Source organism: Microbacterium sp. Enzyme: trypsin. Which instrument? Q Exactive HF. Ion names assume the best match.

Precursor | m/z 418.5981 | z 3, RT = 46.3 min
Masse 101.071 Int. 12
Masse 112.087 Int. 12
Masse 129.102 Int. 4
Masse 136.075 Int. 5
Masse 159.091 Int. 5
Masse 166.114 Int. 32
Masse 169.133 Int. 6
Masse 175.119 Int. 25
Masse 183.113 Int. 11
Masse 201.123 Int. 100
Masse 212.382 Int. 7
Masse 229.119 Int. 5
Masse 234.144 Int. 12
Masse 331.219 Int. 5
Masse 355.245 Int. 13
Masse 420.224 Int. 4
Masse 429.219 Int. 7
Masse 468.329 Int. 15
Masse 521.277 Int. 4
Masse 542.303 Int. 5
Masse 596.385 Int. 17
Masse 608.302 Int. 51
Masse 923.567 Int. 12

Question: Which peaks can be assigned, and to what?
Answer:
ion	m/z
y1 +R	175.12
y2 +R	331.22
y2++	166.11
b3 +RVV	355.25
b4 +L	468.33
b5 +Q	596.39
b8 +VLD	923.57
y3-NH3	429.22
y4-NH3	542.30
Q immonium	101.07
R-NH3 immonium	112.09

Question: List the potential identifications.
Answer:
* RVVLQVLDRR (prob. 0.99)

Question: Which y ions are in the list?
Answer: y1 and y2.

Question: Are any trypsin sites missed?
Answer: 2 in total, after R1 and R9.